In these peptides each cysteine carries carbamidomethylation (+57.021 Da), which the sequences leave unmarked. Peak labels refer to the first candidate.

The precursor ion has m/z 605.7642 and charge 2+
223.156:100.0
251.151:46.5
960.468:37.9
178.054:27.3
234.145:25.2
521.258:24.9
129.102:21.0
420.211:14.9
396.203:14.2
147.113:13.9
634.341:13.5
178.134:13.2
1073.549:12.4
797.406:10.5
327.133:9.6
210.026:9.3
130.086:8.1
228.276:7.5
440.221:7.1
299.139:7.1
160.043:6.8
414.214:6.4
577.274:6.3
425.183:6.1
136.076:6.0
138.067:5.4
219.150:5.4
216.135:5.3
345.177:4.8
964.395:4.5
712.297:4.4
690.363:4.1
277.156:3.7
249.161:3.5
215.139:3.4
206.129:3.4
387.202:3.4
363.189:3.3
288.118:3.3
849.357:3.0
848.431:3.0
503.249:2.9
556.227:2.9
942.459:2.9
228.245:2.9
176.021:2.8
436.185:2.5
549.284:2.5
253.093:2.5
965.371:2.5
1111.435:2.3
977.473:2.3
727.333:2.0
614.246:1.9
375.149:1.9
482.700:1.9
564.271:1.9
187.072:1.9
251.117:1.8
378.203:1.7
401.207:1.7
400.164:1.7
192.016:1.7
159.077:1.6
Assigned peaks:
  147.11 y1 +K
  436.19 y3 +CE
  712.30 y5 +FE
  849.36 y6 +H
  425.18 y6(2+)
  964.40 y7 +D
  482.70 y7(2+)
  1111.44 y8 +F
  556.23 y8(2+)
  129.10 y1-18
  130.09 y1-17
  219.15 a2
Match: VFDHFECEK (good)
PTMs: only the fixed ones
Chemical formula: C54H75N13O17S
Monoisotopic mass: 1209.5125 Da
Precursor mass error: +1.1 ppm
Matched intensity: 13%
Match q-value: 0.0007

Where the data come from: This sample is of Temnothorax nylanderi origin. Digestion of the proteins employed trypsin. Setup: Q Exactive HF, HCD.